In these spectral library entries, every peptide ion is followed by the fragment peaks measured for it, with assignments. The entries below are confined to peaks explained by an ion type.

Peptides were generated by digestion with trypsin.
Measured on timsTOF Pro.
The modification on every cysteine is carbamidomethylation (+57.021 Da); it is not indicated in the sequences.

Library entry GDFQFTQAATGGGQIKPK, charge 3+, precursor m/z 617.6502
230.1111	6	internal TQ
242.1846	7	internal IK
243.1063	7	internal GGQ
244.1629	7	y2
249.1216	6	internal FT
276.1323	19	internal FQ
300.1277	13	internal GGGQ
359.1718	12	internal QFT-H2O
372.2611	8	y3
377.1806	13	internal QFT
430.1687	8	b4-H2O
448.2189	9	internal FTQA
485.3426	9	y4
670.4215	7	y6
678.2807	6	b6-H2O
702.3880	9	y14 2+
727.4443	36	y7
766.4069	9	y15 2+
784.4627	84	y8
885.5101	100	y9
938.5416	7	y10-H2O
956.5499	61	y10
1027.5839	33	y11
1137.6302	34	y12-H2O
1155.6448	17	y12
1238.6760	9	y13-H2O
1385.7507	8	y14-H2O
1513.8032	26	y15-H2O
Match confidence: high, 99%

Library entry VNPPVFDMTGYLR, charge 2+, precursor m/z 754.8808
599.7957	5	y10 2+
740.3706	2	y6
855.4001	1	y7
1002.4681	6	y8
1101.5365	2	y9
1198.5933	5	y10
1295.6389	100	y11
Match confidence: high, 99%

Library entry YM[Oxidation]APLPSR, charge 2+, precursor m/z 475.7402
245.1230	3	y2-NH3
311.1050	5	b2
341.1920	4	y3-H2O
342.1759	34	y3-NH3
359.2018	13	y3
382.1421	3	b3
455.2572	2	y4-NH3
472.2865	10	y4
569.3368	93	y5
622.3691	5	y6-H2O
640.3760	100	y6
723.4146	20	y7-CH4SO
787.4141	7	y7
Match confidence: high, 99%

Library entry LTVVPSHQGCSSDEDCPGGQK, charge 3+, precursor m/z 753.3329
296.1952	6	b3-H2O
314.2054	3	b3
460.2466	3	b9 2+
486.2607	14	y5
646.2923	8	y6
744.2910	2	y7-NH3
747.6634	4	p-NH3 3+
761.3170	7	y7
873.3403	3	y8-NH3
890.3640	3	y8
1379.4701	2	y13-NH3
1396.5206	3	y13
1828.7070	7	y17-NH3
1845.7029	100	y17
1944.7690	39	y18
2025.8018	11	y19-H2O
2043.8427	42	y19
2144.8782	18	y20
Match confidence: high, 99%